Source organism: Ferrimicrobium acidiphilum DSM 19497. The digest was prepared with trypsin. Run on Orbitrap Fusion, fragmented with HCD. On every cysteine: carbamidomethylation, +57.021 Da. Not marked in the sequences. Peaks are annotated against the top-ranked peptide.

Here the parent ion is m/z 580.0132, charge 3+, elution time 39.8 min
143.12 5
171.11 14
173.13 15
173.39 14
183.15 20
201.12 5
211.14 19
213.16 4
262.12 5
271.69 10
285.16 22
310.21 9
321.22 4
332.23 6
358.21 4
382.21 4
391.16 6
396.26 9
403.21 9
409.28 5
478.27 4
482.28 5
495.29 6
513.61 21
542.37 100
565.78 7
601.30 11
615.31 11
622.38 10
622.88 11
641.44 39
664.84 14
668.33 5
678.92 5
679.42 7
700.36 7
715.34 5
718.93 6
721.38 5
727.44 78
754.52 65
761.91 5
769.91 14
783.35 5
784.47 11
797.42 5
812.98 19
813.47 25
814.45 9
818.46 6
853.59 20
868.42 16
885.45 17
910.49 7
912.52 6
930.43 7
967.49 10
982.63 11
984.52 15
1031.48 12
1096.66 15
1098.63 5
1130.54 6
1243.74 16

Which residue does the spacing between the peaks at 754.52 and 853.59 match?
The distance between the peaks is 99.07, which fits the residue mass of valine (V), 99.07.

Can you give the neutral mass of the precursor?
First m/z − 1.00728, then × 3: 1737.018 Da.

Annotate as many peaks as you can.
a2+: 143.12
b2+: 171.11
int. PL-CO: 183.15
int. PL: 211.14
int. VI: 213.16
int. FN: 262.12
y5++: 271.69
b3+: 285.16
int. IVP: 310.21
y6++: 321.22
y3+: 332.23
int. PLF: 358.21
b4+: 382.21
int. FNE: 391.16
int. PIGK: 396.26
int. VIVP: 409.28
b5-NH3+: 478.27
b5+: 495.29
y5+: 542.37
int. PLFNE: 601.30
y11++: 622.38
y11++ isotope: 622.88
y6+: 641.44
y12++: 678.92
y12++ isotope: 679.42
int. PLFNEV: 700.36
y13-NH3++: 718.93
y13++: 727.44
y7+: 754.52
y14++: 784.47
y15++: 812.98
y8+: 853.59
b8-NH3+: 868.42
b8+: 885.45
b9-NH3+: 967.49
y9+: 982.63
b9+: 984.52
y11+: 1243.74

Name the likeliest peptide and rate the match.
LGNPLFNEVIVPIGKK
How sure: secure, 99%
Lower-ranked matches: none found
Probably mixed in: SLPLVVVTFDQHPMR/3 at m/z 580.32, with b2+ 201.12, y3+ 403.21, y5+ 668.33, y6+ 783.35, y7+ 930.43, y8+ 1031.48, y9+ 1130.54